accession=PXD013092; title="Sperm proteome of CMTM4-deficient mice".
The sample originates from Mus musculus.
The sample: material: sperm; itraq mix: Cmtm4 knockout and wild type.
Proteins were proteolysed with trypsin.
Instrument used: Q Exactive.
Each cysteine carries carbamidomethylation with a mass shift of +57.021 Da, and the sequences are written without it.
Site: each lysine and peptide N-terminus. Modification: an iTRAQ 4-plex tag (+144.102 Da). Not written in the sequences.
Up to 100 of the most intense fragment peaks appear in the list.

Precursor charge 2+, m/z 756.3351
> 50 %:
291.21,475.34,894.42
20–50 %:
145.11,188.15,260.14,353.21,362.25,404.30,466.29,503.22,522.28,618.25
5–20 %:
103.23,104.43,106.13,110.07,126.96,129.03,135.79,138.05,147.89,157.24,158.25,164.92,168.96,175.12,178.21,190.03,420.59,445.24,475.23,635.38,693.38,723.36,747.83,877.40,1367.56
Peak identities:
y1	291.21
y7	894.42
b1	260.14
y3	522.28
b4	618.25
y2	362.25
whole tag	145.11
b3	503.22
a3	475.23
y7-NH3	877.40
prec-NH3^2	747.83
y5	723.36
Proposed sequence: DNEDGNSNCAK [0.99]
Calculated monoisotopic mass: 1510.6562 Da
Mass error: -0.3 ppm
Share of listed intensity explained: 50%
Order taken from the database: N2-E3, G5-N6, S7-N8